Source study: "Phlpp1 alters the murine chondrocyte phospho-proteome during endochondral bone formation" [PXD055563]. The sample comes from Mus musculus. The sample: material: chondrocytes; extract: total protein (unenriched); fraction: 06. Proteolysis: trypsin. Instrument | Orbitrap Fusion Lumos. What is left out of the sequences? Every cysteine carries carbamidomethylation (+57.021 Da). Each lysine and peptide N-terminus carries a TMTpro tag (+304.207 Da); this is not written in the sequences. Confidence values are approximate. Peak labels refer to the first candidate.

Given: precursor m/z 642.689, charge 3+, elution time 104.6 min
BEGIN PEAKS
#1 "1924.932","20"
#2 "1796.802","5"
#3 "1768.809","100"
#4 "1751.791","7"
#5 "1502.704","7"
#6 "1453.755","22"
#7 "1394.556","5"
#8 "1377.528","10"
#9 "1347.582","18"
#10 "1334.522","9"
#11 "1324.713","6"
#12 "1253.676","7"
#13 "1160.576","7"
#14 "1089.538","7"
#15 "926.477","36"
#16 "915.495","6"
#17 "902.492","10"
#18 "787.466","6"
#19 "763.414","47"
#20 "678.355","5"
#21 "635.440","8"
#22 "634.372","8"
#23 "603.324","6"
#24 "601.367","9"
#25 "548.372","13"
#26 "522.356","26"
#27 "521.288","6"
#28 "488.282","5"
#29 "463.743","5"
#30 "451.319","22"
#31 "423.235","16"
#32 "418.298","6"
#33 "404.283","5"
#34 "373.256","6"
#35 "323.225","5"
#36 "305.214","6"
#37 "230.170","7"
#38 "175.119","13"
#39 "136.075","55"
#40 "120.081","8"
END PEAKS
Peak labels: 451.319 is y1, 522.356 is y2, 635.440 is y3, 521.288 is b2, 634.372 is b3, 763.414 is b4, 926.477 is b5, 1089.538 is b6, 1160.576 is b7, 136.075 is immonium Y, 305.214 is whole tag
Peptide matches:
  SEIEYYAMLAK (confidence 99%)
Modifications: only the fixed ones
Share of listed intensity explained: 40%
Cleavages seen: 9 of 10
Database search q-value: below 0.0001
Source protein: Large ribosomal subunit protein eL30 (Rpl30, P62889)
Residues: 58-68
Protein's organism: Mus musculus